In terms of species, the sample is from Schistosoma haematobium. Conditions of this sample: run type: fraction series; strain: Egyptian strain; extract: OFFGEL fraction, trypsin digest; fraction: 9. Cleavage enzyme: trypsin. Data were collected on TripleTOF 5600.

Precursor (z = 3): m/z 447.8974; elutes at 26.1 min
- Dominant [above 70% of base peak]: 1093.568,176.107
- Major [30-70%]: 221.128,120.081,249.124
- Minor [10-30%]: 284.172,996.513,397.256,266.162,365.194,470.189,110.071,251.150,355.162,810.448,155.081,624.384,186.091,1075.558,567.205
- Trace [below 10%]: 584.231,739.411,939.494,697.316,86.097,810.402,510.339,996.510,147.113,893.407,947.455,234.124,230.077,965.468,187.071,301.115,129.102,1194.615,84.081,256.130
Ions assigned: y1 at 147.113, y2 at 284.172, y3 at 397.256, y4 at 510.339, y5 at 624.384, y6 at 739.411, y7 at 810.448, y8 at 939.494, y9 at 996.510, y10 at 1093.568, y10³⁺ at 365.194, y11 at 1194.615, b2 at 249.124, y1-H2O at 129.102, y2-H2O at 266.162, y10-H2O at 1075.558, a2 at 221.128, internal PG at 155.081, internal GE at 187.071, internal DN at 230.077, internal LH at 251.150, internal TPG at 256.130, internal ADN at 301.115, internal PGEA at 355.162, internal PGEAD at 470.189, internal PGEADN at 584.231, imm K-NH3 at 84.081, imm L/I at 86.097, imm H at 110.071, imm F at 120.081
Interpretation: FTPGEADNILHK
Confidence: secure, 99%
Mods: none
Molecular formula: C60H92N16O19
Precursor mass error: -1.6 ppm
Measured neutral mass: 1340.670 Da
Residues whose order the peaks leave open: none